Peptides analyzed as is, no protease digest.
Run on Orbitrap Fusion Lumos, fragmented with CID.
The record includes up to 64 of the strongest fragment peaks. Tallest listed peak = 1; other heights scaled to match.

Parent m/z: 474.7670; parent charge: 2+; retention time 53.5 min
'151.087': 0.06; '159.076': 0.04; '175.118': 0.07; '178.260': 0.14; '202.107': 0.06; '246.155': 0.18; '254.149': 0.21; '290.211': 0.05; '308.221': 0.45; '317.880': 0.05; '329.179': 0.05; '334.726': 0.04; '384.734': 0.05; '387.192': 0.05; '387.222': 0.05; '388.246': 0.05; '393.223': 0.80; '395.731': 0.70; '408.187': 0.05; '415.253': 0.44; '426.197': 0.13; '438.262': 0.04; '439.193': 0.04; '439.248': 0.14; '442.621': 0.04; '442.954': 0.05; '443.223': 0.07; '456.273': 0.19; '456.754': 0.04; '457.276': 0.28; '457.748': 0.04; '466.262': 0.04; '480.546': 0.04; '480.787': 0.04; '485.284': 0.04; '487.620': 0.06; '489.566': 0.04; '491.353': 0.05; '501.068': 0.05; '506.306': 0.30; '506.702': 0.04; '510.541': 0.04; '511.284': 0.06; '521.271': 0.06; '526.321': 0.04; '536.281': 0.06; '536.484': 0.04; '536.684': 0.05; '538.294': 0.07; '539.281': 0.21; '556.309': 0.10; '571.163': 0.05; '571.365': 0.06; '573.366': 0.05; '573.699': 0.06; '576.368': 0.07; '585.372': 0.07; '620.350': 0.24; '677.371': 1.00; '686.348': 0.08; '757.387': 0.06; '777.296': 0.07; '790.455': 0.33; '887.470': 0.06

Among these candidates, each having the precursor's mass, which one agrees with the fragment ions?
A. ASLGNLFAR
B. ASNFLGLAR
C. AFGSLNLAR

ASLGNLFAR (A). Count of matched b and y ions: 13 for A, 6 for B and 3 for C.

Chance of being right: 99%
Marked peaks: y1+ = 175.118, y2+ = 246.155, y3+ = 393.223, y4+ = 506.306, y5+ = 620.350, y6+ = 677.371, y7+ = 790.455, y7++ = 395.731, y8++ = 439.248, b2+ = 159.076, b4+ = 329.179, b5+ = 443.223, b6+ = 556.309, y7-NH3++ = 387.222, b3-H2O+ = 254.149, b5-NH3+ = 426.197, b6-H2O+ = 538.294, b6-NH3+ = 539.281, b7-NH3+ = 686.348, b8-NH3+ = 757.387